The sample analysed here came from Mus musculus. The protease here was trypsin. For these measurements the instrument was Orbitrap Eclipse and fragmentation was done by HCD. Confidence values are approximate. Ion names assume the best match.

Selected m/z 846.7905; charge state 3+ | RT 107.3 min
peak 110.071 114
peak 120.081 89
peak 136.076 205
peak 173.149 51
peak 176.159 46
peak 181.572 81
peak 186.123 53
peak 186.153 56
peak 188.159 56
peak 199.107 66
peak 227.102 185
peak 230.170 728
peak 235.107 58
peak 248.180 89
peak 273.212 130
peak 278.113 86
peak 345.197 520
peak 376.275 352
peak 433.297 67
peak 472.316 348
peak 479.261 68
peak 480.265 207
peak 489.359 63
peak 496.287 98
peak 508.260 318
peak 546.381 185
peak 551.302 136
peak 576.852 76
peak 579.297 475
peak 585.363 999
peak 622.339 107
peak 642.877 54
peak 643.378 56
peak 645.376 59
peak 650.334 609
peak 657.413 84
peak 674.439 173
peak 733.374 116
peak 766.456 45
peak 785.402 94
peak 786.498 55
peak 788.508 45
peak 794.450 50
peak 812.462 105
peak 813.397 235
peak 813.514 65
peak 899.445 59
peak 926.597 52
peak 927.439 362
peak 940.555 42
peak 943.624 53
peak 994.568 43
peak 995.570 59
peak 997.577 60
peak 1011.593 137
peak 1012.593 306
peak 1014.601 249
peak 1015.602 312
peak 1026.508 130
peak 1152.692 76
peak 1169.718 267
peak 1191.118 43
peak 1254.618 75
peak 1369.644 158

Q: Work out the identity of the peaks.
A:
y1	376.275
y2	489.359
y3	546.381
y4	674.439
y6	943.624
y6^2+	472.316
y8	1169.718
y8^2+	585.363
y9^2+	642.877
b1	345.197
b2	508.260
b3	579.297
b4	650.334
b5	813.397
b6	927.439
b7	1026.508
b9	1254.618
b10	1369.644
y4-NH3	657.413
y5-NH3	813.514
y6-NH3	926.597
y8-NH3	1152.692
y8-NH3^2+	576.852
a2	480.265
a3	551.302
a4	622.339
a5	785.402
a6	899.445
int PE-CO	199.107
int PE	227.102
int YA	235.107
int YN	278.113
int PELR	496.287
Imm-Y	136.076
cleaved tag	230.170
y9^2+ M+1	643.378

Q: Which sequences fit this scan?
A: [TMT6plex]-DYAAYNVLDDPELRQGIK[TMT6plex] (almost certain)

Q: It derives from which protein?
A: Glutaredoxin-related protein 5, mitochondrial (Glrx5, Q80Y14), residues 80 to 97.

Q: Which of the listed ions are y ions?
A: y1, y2, y3, y4, y6, y8 and y9.

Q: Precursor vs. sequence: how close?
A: m/z (calc) = 846.7917; error = -1.4 ppm.

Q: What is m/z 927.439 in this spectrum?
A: m/z 927.439 is identified as b6, representing the first 6 residues (DYAAYN), charge 1+.